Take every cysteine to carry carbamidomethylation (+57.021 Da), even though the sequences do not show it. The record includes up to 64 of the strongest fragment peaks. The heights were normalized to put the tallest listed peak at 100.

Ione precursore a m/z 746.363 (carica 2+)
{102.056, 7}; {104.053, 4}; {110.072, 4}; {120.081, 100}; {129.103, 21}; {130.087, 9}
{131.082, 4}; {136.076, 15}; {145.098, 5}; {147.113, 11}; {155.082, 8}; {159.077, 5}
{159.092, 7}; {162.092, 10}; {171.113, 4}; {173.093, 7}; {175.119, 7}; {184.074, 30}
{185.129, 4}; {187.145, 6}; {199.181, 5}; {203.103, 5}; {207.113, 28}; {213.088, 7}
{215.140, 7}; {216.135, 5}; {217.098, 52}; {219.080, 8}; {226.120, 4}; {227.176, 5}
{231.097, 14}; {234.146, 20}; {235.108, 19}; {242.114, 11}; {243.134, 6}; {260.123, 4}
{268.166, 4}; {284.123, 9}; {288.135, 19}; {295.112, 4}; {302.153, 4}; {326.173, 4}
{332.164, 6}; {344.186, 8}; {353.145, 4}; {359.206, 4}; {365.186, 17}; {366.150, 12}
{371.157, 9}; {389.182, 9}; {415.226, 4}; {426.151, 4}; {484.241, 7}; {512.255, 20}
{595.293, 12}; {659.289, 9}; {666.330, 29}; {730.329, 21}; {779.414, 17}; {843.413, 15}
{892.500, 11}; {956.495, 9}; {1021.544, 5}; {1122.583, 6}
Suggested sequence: FSATELIAM[Oxidation]FMSK (0.99)
Modified residues: oxidation on M9 | Chemical formula: C67H106N14O20S2 | Explained intensity: 81% | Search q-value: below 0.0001 | Taxon: Neurospora crassa
Peaks accounted for:
| m/z | ion |
|---|---|
| 147.113 | y1 |
| 234.146 | y2 |
| 365.186 | y3 |
| 512.255 | y4 |
| 659.289 | y5 |
| 730.329 | y6 |
| 843.413 | y7 |
| 956.495 | y8 |
| 235.108 | b2 |
| 129.103 | y1-H2O |
| 130.087 | y1-NH3 |
| 216.135 | y2-H2O |
| 595.293 | y5-CH4SO |
| 666.330 | y6-CH4SO |
| 779.414 | y7-CH4SO |
| 892.500 | y8-CH4SO |
| 1021.544 | y9-CH4SO |
| 1122.583 | y10-CH4SO |
| 217.098 | b2-H2O |
| 288.135 | b3-H2O |
| 389.182 | b4-H2O |
| 207.113 | a2 |
| 131.082 | internal SA-CO |
| 145.098 | internal AT-CO |
| 155.082 | internal AT-H2O |
| 159.077 | internal SA |
| 173.093 | internal AT |
| 185.129 | internal IA |
| 199.181 | internal LI-CO |
| 203.103 | internal TE-CO |
| 213.088 | internal TE-H2O |
| 215.140 | internal EL-CO |
| 219.080 | internal AM[Oxidation] |
| 227.176 | internal LI |
| 231.097 | internal TE |
| 242.114 | internal SAT-H2O |
| 243.134 | internal EL |
| 260.123 | internal SAT |
| 295.112 | internal M[Oxidation]F |
| 332.164 | internal IAM[Oxidation] |
| 366.150 | internal AM[Oxidation]F |
| 426.151 | internal M[Oxidation]FM |
| 102.056 | immonium E |
| 104.053 | immonium M |
| 120.081 | immonium F |

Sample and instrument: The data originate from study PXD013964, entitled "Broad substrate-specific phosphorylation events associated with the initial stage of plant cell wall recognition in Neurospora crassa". The sample was sourced from Neurospora crassa. Proteins were subjected to digestion with trypsin. Note that the instrument was Q Exactive.